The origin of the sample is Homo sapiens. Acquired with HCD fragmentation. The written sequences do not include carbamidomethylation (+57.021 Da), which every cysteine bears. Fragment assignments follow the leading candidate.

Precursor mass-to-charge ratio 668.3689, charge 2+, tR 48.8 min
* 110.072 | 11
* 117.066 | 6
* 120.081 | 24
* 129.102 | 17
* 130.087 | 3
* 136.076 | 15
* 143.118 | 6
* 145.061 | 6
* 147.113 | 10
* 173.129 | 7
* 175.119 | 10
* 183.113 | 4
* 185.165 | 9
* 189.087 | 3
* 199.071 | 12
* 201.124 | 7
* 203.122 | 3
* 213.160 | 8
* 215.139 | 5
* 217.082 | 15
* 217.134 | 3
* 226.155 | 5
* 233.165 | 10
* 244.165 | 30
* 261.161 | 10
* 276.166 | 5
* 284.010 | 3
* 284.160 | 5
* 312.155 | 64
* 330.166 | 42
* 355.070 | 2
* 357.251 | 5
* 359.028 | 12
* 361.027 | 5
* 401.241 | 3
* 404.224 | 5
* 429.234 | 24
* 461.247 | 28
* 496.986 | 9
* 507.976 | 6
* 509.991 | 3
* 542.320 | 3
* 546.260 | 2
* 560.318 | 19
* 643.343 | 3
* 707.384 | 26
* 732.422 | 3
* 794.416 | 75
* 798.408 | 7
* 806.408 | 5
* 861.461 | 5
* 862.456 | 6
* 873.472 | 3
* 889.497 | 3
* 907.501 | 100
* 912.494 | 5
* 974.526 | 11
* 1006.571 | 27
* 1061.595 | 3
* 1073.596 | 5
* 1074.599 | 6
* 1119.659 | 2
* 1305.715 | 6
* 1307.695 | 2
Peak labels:
120.08: immonium F
173.13: internal LS-CO
175.12: y1
183.11: internal LS-H2O
185.17: internal LV-CO
189.09: a2
199.07: b2-H2O
201.12: internal LS
213.16: internal LV
215.14: internal TL
217.08: b2
276.17: y2
312.16: b3-H2O
330.17: b3
401.24: a4
404.22: y3
429.23: b4
461.25: y4
542.32: b5
560.32: y5
707.38: y6
794.42: y7
889.50: y8-H2O
907.50: y8
1006.57: y9
1119.66: y10
Putative peptide: DTLVLSFVGQTR
Estimated confidence: 0.99
Competing matches: n/a
Formula: C59H98N16O19
Theoretical neutral mass: 1334.7194 Da
Bonds covered: 10 of 11
Organism: Homo sapiens
Stretches of unproven order: D1-T2